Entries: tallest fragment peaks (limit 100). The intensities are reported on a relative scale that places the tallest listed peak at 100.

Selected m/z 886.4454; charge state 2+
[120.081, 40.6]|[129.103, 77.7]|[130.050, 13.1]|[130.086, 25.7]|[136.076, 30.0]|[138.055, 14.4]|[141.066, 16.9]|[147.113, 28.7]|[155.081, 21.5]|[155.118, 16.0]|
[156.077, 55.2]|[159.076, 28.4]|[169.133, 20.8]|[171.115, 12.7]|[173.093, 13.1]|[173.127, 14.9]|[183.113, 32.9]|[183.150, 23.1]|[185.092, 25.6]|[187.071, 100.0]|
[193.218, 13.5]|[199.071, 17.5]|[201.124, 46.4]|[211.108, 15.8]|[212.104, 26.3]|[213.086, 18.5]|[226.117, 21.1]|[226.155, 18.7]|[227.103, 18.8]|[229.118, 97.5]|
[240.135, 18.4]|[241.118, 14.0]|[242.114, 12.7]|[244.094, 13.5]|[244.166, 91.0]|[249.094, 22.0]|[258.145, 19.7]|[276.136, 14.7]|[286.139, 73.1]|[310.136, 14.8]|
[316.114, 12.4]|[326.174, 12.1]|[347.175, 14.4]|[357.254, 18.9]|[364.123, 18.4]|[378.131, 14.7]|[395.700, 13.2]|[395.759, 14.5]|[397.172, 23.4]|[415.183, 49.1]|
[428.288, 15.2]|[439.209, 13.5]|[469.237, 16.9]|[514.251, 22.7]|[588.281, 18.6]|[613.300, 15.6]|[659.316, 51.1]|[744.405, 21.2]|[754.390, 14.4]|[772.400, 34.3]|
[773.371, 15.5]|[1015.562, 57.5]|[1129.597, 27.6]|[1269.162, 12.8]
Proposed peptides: {"GEVEVENPSGAFQALPK": "near certain"}
Formula: C78H122N20O27
Mass error: -1.5 ppm
Backbone bonds with an ion: 10 of 16
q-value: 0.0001
Peptide ends: one end was not made by the enzyme
What each peak is:
- 120.081: imm(F)
- 129.103: y1-H2O+
- 130.086: y1-NH3+
- 147.113: y1+
- 159.076: a2+
- 187.071: b2+
- 226.155: y2-H2O+
- 242.114: internal PSG
- 244.166: y2+
- 258.145: a3+
- 276.136: internal GAF
- 286.139: b3+
- 347.175: internal AFQ
- 357.254: y3+
- 397.172: b4-H2O+
- 415.183: b4+
- 428.288: y4+
- 514.251: b5+
- 588.281: internal PSGAFQ
- 1015.562: y10+
- 1129.597: y11+

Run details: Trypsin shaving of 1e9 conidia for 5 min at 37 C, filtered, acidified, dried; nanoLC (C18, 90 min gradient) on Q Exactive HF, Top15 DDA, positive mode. Sample details: material: conidial surface peptides (trypsin shaving); medium: potato dextrose agar. Digestion: trypsin. Run on Q Exactive HF.